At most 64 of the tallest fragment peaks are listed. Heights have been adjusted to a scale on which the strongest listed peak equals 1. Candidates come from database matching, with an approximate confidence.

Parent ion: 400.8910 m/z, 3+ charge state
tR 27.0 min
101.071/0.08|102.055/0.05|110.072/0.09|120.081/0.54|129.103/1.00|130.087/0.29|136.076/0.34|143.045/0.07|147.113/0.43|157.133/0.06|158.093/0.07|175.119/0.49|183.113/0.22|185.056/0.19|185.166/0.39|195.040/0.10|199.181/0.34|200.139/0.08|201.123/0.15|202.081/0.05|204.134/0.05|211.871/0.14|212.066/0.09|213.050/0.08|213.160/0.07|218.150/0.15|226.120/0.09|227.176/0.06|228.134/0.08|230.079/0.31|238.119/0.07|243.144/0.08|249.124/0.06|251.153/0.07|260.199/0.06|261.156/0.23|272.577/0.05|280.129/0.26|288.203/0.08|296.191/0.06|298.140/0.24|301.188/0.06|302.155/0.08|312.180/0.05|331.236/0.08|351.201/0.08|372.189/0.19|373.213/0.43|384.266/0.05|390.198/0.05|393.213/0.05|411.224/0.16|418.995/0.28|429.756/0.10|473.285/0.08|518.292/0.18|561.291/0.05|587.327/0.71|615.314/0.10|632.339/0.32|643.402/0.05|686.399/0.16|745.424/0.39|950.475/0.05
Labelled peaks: 147.113 y1, 261.156 y2, 390.198 y3, 518.292 y4, 632.339 y5, 745.424 y6, 373.213 y6(2+), 429.756 y7(2+), 230.079 b2, 129.103 y1-18, 130.087 y1-17, 243.144 y2-18, 372.189 y3-18, 615.314 y5-17, 212.066 b2-18, 213.050 b2-17, 202.081 a2, 102.055 imm(E)
Proposed sequence: DNIILNKENK
Confidence: high
Calculated mass: 1199.6510 Da
Explained intensity: 39%
Backbone bonds with an ion: 8 of 9
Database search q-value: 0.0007
Organism: Clostridioides difficile

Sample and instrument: The origin of the sample is Clostridioides difficile 630. Recorded for this sample: strain: 630; material: spores; extract: total spore proteins, urea 8 M. Proteolysis was carried out with trypsin. Precursors were fragmented using HCD; instrument: Q Exactive HF.